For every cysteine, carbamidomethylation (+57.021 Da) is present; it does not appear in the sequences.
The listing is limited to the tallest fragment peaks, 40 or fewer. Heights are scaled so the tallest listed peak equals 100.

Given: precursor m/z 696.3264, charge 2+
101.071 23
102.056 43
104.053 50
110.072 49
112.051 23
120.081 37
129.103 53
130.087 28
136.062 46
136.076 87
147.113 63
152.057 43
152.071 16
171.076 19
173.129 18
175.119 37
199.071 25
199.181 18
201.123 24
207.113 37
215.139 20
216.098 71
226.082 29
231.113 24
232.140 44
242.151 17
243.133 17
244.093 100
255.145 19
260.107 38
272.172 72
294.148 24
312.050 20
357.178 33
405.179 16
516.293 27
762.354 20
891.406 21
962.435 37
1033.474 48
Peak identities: a2 = 101.071, immonium E = 102.056, immonium M = 104.053, y1 = 175.119, int(VAA) = 242.151, b3 = 260.107, y5 = 516.293, y7 = 762.354, y8 = 891.406, y9 = 962.435, y10 = 1033.474
Peptide: AGMVAAEMDAQAAR - 0.99
Modified residues: none | Elemental formula: C55H94N18O20S2 | Monoisotopic mass: 1390.6333 Da | Matched intensity: 25% | Bonds covered: 7 of 13 | Protein: t-SNARE coiled-coil homology domain-containing protein (syx-7, O62236) | Residues: 112-125 | Residues whose order the peaks leave open: A1-M3, M8-D9, A10-A13

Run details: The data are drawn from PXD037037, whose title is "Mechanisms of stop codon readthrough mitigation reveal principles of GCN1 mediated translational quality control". The study covers Caenorhabditis elegans and Homo sapiens. Proteins were digested with trypsin. Which instrument and fragmentation? Q Exactive HF and HCD.